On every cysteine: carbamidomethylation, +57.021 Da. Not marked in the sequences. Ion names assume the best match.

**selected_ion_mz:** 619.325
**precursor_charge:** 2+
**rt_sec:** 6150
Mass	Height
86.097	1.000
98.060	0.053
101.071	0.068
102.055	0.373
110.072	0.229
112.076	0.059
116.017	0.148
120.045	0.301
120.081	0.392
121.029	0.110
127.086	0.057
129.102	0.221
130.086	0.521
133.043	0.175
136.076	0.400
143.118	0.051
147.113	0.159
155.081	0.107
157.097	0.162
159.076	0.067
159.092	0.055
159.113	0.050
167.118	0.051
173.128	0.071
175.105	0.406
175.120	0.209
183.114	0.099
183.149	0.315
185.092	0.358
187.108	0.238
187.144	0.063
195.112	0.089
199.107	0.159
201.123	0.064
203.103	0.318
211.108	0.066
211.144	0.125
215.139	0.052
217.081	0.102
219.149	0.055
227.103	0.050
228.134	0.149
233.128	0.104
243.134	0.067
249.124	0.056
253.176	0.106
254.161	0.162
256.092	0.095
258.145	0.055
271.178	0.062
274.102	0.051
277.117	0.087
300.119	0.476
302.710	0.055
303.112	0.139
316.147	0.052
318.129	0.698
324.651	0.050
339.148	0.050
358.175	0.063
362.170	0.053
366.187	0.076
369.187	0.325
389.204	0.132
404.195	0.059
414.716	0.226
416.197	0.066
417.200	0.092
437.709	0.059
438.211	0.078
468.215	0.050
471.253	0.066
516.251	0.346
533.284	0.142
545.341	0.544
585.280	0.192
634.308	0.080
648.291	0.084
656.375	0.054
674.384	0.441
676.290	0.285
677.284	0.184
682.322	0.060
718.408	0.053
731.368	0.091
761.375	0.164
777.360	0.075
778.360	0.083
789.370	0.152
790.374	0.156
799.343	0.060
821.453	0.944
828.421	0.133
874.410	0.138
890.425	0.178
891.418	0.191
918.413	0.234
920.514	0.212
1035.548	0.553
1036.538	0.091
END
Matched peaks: y(1) +R 175.120 | y(5) 545.341 | y(6) +E 674.384 | y(7) +F 821.453 | y(8) +V 920.514 | y(9) +D 1035.548 | b(2) +TT 203.103 | b(3) +D 318.129 | b(4) +V 417.200 | y(2)-17 271.178 | y(6)-18 656.375 | b(2)-18 185.092 | b(3)-18 300.119 | a(4) 389.204 | EGS-18 internal 256.092 | GSI internal 258.145 | EGS internal 274.102 | DVF internal 362.170 | Imm-L/I 86.097 | Imm-E 102.055 | Imm-F 120.081
Ranked matches:
1) TTDVFEGSIIR, high, 99%
Modified residues: none | Bond coverage: 6 of 10 | Protein: mRNA transport homolog 4 (mtr-4, Q23223) | Organism: Caenorhabditis elegans | Observed mass: 1236.635 Da

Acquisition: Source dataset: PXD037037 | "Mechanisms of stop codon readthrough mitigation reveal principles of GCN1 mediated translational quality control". Species listed for the study: Caenorhabditis elegans and Homo sapiens. Digested with trypsin. For these measurements the instrument was Q Exactive HF and fragmentation was done by HCD.